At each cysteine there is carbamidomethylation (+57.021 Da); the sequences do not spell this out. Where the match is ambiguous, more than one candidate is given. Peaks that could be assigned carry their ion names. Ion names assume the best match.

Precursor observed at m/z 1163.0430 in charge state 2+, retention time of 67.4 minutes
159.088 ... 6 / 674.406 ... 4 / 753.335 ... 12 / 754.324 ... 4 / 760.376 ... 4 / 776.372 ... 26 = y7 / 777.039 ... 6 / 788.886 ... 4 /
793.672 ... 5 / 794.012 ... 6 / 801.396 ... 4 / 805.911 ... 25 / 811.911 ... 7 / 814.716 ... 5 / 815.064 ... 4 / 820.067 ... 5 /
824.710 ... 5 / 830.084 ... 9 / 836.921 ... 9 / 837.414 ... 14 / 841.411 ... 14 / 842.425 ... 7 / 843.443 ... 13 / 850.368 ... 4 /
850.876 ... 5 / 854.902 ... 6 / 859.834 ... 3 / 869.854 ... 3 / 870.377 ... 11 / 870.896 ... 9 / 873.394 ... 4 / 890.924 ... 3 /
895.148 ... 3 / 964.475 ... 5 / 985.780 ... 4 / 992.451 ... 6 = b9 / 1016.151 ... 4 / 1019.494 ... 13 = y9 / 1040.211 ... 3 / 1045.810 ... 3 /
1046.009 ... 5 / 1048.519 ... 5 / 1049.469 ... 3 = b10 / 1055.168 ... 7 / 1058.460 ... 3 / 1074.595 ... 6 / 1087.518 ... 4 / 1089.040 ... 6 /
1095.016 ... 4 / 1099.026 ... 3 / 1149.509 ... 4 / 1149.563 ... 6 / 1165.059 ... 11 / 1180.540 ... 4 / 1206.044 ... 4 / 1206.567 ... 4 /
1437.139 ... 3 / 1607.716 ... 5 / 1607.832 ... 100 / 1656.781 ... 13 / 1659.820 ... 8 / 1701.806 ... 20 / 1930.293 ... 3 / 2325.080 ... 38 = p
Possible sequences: {"ICNETGFGLGASVWGSVDQAEK": "weak"}

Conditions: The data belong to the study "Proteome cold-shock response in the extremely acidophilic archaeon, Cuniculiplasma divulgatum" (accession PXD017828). The sample under study is from Cuniculiplasma divulgatum. The digesting enzyme was trypsin.